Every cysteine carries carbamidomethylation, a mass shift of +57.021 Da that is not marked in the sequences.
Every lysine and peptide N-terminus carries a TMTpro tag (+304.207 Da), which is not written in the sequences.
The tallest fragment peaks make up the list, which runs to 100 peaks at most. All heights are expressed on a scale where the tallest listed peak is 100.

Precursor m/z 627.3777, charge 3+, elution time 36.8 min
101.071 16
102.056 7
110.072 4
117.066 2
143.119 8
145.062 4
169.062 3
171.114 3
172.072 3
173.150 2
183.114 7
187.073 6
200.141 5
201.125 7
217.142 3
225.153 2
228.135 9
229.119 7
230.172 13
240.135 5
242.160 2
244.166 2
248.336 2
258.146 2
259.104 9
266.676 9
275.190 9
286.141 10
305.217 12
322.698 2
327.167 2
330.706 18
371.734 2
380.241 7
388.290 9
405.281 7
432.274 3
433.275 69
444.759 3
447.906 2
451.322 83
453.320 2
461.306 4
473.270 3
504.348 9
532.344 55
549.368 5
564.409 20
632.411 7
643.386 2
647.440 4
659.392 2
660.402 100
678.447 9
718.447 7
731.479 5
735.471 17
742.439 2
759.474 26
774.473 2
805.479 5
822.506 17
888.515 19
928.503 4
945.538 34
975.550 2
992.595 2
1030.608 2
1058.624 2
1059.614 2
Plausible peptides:
1. QVQVEGLSGNIK	almost certain, 99%
PTMs: only the fixed ones | Molecular formula: C70[13C]14H144N18[15N]4O25 | Precursor mass error: +4.7 ppm | Explained intensity: 83% | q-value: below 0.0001 | Protein: Glutamate receptor 2 (Gria2, P23819) | Protein positions: 350-361 | Precursor neutral mass: 1879.111 Da
Peak assignments: {"451.32": "y1", "564.41": "y2", "678.45": "y3", "735.47": "y4", "822.51": "y5", "433.28": "b1", "532.34": "b2", "660.40": "b3", "759.47": "b4", "888.52": "b5", "945.54": "b6", "1058.62": "b7", "718.45": "y4-17", "805.48": "y5-17", "742.44": "b4-17", "928.50": "b6-17", "405.28": "a1", "504.35": "a2", "632.41": "a3", "731.48": "a4", "117.07": "internal-SG-28", "143.12": "internal-GL-28", "145.06": "internal-SG", "169.06": "internal-EG-18", "171.11": "internal-GL", "172.07": "internal-GN", "183.11": "internal-LS-18", "187.07": "internal-EG", "200.14": "internal-VQ-28", "201.13": "internal-LS", "228.14": "internal-VQ", "229.12": "internal-VE", "240.14": "internal-GLS-18", "258.15": "internal-GLS", "259.10": "internal-SGN", "286.14": "internal-VEG", "101.07": "immonium Q", "102.06": "immonium E", "305.22": "tag ion"}

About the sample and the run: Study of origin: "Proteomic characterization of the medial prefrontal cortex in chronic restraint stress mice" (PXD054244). Sampled organism(s): Mus musculus. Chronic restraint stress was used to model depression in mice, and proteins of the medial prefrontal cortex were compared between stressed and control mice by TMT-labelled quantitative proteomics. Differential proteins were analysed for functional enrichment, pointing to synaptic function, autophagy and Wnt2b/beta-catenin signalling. Sample conditions: material: medial prefrontal cortex. Cleavage enzyme: trypsin. Acquisition instrument: Orbitrap Fusion Lumos.